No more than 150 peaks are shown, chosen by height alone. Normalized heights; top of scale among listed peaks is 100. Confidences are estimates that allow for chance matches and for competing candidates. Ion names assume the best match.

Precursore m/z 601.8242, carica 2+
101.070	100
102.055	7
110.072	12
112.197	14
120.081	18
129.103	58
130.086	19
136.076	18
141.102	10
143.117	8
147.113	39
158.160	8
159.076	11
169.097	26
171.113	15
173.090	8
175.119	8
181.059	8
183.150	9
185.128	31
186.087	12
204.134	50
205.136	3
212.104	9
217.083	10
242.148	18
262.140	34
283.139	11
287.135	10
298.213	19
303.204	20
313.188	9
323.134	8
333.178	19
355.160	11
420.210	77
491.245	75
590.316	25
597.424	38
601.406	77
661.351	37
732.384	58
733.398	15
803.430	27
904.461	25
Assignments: 147.113 -> y1 +K; 262.140 -> y2 +D; 333.178 -> y3 +A; 420.210 -> y4 +S; 491.245 -> y5 +A; 590.316 -> y6 +V; 661.351 -> y7 +A; 732.384 -> y8 +A; 803.430 -> y9 +A; 904.461 -> y10 +T; 171.113 -> b2 +LG; 129.103 -> y1-H2O; 130.086 -> y1-NH3; 143.117 -> a2; 159.076 -> int AS; 173.090 -> int TA; 186.087 -> int GQ; 242.148 -> int AAV; 287.135 -> int GQT; 313.188 -> int AAAV; 101.070 -> Q immonium
First choice: LGQTAAAVASADK
Confidence in the match: 0.99
Precursor mass error: +3.0 ppm | Explained intensity: 61% | Cleavages seen: 11 of 12 | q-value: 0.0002 | Protein match: EF-hand domain-containing protein (TPE_0511, S5ZK95) | Location: 541-553 | Residues the ladder does not order: L1-G2

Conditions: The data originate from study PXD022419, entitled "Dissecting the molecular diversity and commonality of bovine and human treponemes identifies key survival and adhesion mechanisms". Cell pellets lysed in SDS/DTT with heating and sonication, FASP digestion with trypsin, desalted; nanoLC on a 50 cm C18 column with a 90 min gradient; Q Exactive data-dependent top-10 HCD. The sample: organism: Treponema pedis; material: cell pellet. The proteins were cleaved with trypsin. The peptides were measured on Q Exactive.